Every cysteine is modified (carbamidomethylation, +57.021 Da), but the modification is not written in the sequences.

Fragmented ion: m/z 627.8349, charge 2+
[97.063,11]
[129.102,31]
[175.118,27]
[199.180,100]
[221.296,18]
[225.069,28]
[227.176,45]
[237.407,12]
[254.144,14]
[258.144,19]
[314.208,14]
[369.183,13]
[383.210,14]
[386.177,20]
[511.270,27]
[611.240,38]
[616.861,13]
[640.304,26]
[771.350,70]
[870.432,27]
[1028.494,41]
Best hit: LLSAVMEQHAR
ID confidence: very strong
Other contenders: none
Molecular formula: C53H91N17O16S; Monoisotopic mass: 1253.6550 Da; Precursor error: +0.2 ppm; Explained intensity: 71%
Fragment annotation: 175.118 y1; 383.210 y3; 511.270 y4; 640.304 y5; 771.350 y6; 386.177 y6^2; 870.432 y7; 1028.494 y9; 227.176 b2; 314.208 b3; 199.180 a2; 258.144 internal-SAV

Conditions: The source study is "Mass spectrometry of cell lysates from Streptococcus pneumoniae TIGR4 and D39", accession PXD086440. Species in the dataset: Streptococcus pneumoniae TIGR4 and Streptococcus pneumoniae D39. Sample details: strain: TIGR4; genotype: wild type; material: cell lysate; extract: size-exclusion fractions 4-5, >10 kDa, SDS-PAGE band. The protease here was trypsin. Mass spectrometer used: Q Exactive HF.